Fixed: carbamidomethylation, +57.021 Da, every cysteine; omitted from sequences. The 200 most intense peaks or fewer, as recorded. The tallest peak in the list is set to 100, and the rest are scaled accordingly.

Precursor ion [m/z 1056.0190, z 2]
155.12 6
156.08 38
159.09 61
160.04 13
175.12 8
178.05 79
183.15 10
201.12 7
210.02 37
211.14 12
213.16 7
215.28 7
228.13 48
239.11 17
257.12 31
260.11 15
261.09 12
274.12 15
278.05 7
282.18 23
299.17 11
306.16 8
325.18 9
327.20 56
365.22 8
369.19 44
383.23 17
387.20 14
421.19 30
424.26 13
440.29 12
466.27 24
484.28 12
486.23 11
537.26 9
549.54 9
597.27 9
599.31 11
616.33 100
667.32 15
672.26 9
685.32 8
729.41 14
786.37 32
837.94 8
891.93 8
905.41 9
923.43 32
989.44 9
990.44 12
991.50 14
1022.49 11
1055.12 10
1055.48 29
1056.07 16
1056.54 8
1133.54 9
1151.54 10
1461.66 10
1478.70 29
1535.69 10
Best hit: ISWFVNNVEVHTAQTQTH
ID confidence: firm
PTMs: none
Elemental formula: C94H139N27O29
Theoretical neutral mass: 2110.0232 Da
Error: +0.1 ppm
Bond coverage: 11 of 17
Neutral mass: 2110.023 Da
Stretches of unproven order: I1-S2, F4-V5, N6-V8, A13-Q14, T15-Q16
Marked peaks:
156.08: y1+
159.09: W immonium
201.12: b2+
239.11: y2-H2O+
257.12: y2+
369.19: b3-H2O+
387.20: b3+
421.19: int(SWF)
486.23: y4+
597.27: y5-NH3+
667.32: y6-H2O+
685.32: y6+
786.37: y7+
923.43: y8+
1022.49: y9+
1133.54: y10-H2O+
1151.54: y10+
1461.66: y13-NH3+
1478.70: y13+

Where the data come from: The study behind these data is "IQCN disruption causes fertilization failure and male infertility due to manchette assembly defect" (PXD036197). The material is from Mus musculus. Experimental condition: strain: C57BL/6J; material: testis; time: 8 weeks of age; extract: calmodulin immunoprecipitation eluate. Digested with trypsin. What were the spectra measured on? Q Exactive HF. Where isotope peaks gave a fragment's charge, it was converted to its singly charged m/z.